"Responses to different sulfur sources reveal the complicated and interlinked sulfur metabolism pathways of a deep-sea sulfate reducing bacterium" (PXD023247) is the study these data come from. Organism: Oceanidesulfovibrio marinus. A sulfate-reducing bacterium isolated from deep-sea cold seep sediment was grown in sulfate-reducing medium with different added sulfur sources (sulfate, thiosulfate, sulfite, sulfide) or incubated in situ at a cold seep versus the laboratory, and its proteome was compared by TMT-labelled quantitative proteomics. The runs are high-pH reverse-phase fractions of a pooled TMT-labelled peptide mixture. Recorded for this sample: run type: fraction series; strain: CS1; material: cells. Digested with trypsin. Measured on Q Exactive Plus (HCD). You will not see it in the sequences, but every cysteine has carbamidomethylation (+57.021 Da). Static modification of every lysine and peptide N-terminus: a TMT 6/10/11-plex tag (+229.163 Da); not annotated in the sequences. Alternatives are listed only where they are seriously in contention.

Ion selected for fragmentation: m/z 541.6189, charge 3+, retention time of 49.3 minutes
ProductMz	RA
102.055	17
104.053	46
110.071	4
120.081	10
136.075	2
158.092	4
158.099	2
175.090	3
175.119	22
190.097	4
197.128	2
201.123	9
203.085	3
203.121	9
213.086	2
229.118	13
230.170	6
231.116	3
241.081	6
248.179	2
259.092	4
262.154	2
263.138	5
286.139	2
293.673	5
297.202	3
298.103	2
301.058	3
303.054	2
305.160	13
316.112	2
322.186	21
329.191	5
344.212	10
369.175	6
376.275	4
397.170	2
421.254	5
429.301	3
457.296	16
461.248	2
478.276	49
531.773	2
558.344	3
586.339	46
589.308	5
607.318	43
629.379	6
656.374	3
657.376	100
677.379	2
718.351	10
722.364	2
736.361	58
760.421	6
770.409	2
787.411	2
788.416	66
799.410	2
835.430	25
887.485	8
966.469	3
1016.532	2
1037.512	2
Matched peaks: 175.119 (y1) | 322.186 (y2) | 421.254 (y3) | 478.276 (y4) | 607.318 (y5) | 736.361 (y6) | 835.430 (y7) | 966.469 (y8) | 1037.512 (y9) | 344.212 (b1) | 457.296 (b2) | 586.339 (b3) | 657.376 (b4) | 788.416 (b5) | 887.485 (b6) | 1016.532 (b7) | 158.092 (y1-NH3) | 305.160 (y2-NH3) | 461.248 (y4-NH3) | 589.308 (y5-H2O) | 718.351 (y6-H2O) | 770.409 (b5-H2O) | 429.301 (a2) | 558.344 (a3) | 629.379 (a4) | 760.421 (a5) | 175.090 (int. AM-CO) | 201.123 (int. VE-CO) | 203.085 (int. AM) | 203.121 (int. MV-CO) | 229.118 (int. VE) | 231.116 (int. MV) | 241.081 (int. EE-H2O) | 259.092 (int. EE) | 286.139 (int. EGV) | 298.103 (int. EEG-H2O) | 316.112 (int. EEG) | 102.055 (imm(E)) | 104.053 (imm(M)) | 120.081 (imm(F)) | 230.170 (whole tag)
Peptide: NLEAMVEEGVFR, 99%
Elemental formula: C68[13C]4H116N17[15N]O22S; Monoisotopic mass: 1621.8337 Da; Precursor mass error: +0.7 ppm; Bond coverage: 11 of 11; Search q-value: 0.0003; Species: Oceanidesulfovibrio marinus; Order not fixed by the main ion series: none